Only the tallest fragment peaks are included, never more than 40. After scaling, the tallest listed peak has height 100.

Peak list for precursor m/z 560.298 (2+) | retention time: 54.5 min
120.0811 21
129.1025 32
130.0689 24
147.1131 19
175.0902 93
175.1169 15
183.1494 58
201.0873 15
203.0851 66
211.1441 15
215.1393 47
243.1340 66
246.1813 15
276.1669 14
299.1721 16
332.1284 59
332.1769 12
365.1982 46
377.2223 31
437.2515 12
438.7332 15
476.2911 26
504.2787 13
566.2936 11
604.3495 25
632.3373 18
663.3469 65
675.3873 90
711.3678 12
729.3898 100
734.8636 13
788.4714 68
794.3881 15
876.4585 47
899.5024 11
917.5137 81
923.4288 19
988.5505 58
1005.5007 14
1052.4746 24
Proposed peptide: MAELAQVMVK
Reliability: 99%
Modified residues: none
Molecular formula: C48H86N12O14S2
Calculated monoisotopic mass: 1118.5828 Da
Explained intensity: 50%
Observed mass: 1118.581 Da
Stretches of unproven order: none
Ion assignments: 129.1025 -> y1-H2O; 147.1131 -> y1; 175.0902 -> a2; 201.0873 -> AE internal; 203.0851 -> b2; 246.1813 -> y2; 299.1721 -> AQV internal; 332.1284 -> b3; 377.2223 -> y3; 476.2911 -> y4; 604.3495 -> y5; 675.3873 -> y6; 788.4714 -> y7; 899.5024 -> y8-H2O; 917.5137 -> y8; 988.5505 -> y9
Apparently also in the isolation window: IEFPQVETR [z=2] - 243.1340 -> b2; 276.1669 -> y2; 504.2787 -> y4; 632.3373 -> y5; 729.3898 -> y6; 876.4585 -> y7; 1005.5007 -> y8

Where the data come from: Source organism: Moorella thermoacetica ATCC 39073. Recorded for this sample: strain: ATCC 39073. The enzyme used for digestion was trypsin. The peptide ions were fragmented by HCD; the mass spectrometer was Orbitrap Fusion Lumos.